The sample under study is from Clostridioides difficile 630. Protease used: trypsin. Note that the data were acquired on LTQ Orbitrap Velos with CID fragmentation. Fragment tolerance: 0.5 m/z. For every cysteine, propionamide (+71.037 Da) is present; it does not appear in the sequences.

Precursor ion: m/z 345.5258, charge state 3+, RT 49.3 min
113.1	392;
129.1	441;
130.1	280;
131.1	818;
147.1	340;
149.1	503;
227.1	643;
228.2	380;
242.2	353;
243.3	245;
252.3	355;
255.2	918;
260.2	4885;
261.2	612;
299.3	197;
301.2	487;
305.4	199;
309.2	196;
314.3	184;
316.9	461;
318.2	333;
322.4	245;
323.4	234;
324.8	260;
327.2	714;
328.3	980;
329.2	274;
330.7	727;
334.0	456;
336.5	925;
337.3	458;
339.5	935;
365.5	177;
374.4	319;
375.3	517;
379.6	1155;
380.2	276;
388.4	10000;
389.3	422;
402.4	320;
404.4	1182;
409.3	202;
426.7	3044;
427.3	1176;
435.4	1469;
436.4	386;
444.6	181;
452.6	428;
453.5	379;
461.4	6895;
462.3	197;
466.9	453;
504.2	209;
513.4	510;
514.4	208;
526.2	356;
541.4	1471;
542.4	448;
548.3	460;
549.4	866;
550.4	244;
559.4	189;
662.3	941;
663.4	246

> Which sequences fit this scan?
LNRFEDIK
Confidence: very strong

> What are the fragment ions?
m/z 131.1: y2++
m/z 147.1: y1+
m/z 260.2: y2+
m/z 339.5: p-H2O+++
m/z 375.3: y3+
m/z 379.6: b6-H2O++ or b6-NH3++
m/z 388.4: b6++
m/z 404.4: y6++
m/z 461.4: y7++
m/z 504.2: y4+